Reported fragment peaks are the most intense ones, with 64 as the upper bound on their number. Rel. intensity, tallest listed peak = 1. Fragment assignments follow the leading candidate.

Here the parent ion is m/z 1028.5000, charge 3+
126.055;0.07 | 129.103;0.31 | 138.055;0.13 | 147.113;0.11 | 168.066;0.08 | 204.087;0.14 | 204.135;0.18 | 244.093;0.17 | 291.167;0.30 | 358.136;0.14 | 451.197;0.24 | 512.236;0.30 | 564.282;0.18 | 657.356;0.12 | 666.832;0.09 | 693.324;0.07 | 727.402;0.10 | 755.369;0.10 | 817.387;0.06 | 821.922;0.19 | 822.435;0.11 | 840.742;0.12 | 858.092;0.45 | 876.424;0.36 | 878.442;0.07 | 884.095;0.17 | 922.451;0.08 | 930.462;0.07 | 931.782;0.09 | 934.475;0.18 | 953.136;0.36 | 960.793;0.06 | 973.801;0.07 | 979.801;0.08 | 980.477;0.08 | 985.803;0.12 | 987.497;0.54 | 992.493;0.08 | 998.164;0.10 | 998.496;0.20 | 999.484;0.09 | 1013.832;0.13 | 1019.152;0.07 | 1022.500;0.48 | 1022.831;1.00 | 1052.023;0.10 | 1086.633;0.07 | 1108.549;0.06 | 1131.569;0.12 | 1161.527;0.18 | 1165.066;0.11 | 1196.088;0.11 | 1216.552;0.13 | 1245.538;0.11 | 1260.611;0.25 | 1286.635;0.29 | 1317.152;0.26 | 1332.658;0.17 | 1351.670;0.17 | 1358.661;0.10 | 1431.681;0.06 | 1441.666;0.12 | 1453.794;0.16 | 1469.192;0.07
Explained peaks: 129.103: y1-H2O; 147.113: y1; 204.135: y2; 291.167: y3; 451.197: y4; 512.236: b5; 564.282: y5; 666.832: b12^2; 693.324: y6; 755.369: b7; 821.922: b15^2; 876.424: y16^2; 934.475: b17^2; 953.136: y26^3; 992.493: y18-H2O^2; 1022.500: precursor-H2O^3; 1022.831: precursor-NH3^3; 1052.023: y19^2; 1131.569: b21^2; 1165.066: y21^2; 1196.088: b22^2; 1216.552: y11; 1260.611: b23^2; 1286.635: y23^2; 1317.152: b24^2; 1332.658: b12; 1431.681: b26-H2O^2; 1441.666: y13; 1469.192: b27^2
Best hit: PEGIDSRPETLHPGRPQPPAEEELC(+57.02)SGK (confidence 90%)
Modified residues: carbamidomethylation on C25 | Molecular formula: C130H207N39O46S | Error: +0.1 ppm | Neutral mass: 3082.478 Da | Residues whose order the peaks leave open: P1-E2, G3-D5, S6-R7, P8-E9, T10-H12, P13-R15, P16-Q17, P18-E21

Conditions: Organism of origin: Homo sapiens. Experimental condition: material: blood plasma. The digest was prepared with trypsin. The peptide ions were fragmented by HCD.